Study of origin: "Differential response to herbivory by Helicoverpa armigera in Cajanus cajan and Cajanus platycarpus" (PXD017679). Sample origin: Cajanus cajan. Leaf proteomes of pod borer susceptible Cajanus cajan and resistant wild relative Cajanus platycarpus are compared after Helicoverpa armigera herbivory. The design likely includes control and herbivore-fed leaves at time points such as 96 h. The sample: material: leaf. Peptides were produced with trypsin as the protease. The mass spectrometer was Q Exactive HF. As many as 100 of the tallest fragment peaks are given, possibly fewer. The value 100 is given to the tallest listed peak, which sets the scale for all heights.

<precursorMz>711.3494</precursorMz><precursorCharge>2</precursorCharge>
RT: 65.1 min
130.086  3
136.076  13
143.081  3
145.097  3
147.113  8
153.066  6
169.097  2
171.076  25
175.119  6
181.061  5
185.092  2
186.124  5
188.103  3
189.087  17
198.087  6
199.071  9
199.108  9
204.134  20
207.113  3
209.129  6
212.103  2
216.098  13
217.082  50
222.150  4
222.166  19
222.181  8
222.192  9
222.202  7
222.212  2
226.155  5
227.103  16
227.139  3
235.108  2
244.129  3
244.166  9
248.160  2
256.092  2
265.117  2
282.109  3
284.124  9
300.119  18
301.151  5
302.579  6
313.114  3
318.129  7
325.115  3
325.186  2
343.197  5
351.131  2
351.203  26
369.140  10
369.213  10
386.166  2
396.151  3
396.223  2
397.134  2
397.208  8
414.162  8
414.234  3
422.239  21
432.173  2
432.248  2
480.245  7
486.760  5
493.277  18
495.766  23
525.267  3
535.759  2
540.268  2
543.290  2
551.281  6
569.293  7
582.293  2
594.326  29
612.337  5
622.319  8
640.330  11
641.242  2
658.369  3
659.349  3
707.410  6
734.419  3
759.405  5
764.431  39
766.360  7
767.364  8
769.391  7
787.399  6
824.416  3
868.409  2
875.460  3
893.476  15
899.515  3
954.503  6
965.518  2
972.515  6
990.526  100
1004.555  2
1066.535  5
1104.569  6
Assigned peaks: {"147.113": "y(1)", "204.134": "y(2)", "351.203": "y(3)", "422.239": "y(4)", "493.277": "y(5)", "594.326": "y(6)", "707.410": "y(7)", "764.431": "y(8)", "893.476": "y(9)", "990.526": "y(10)", "495.766": "y(10)^2", "1104.569": "y(11)", "217.082": "b(2)", "318.129": "b(3)", "432.173": "b(4)", "130.086": "y(1)-NH3", "186.124": "y(2)-H2O", "875.460": "y(9)-H2O", "972.515": "y(10)-H2O", "486.760": "y(10)-H2O^2", "199.071": "b(2)-H2O", "300.119": "b(3)-H2O", "414.162": "b(4)-H2O", "641.242": "b(6)-NH3", "189.087": "a(2)", "143.081": "internal AA", "188.103": "internal TN-CO", "198.087": "internal TN-H2O", "199.108": "internal PE-CO", "212.103": "internal NP", "216.098": "internal TN", "227.103": "internal PE", "244.129": "internal TAA", "284.124": "internal PEG", "343.197": "internal GLTA", "397.208": "internal PEGL", "569.293": "internal PEGLTA"}
Best hit: TDTNPEGLTAAFGK
Reliability: 99%
Modifications: none | Theoretical neutral mass: 1420.6834 Da | Mass error: +0.6 ppm | Matched intensity: 63% | Cleavages seen: 12 of 13 | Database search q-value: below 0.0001 | Species: Cajanus cajan | Order not shown by the fragments: T1-D2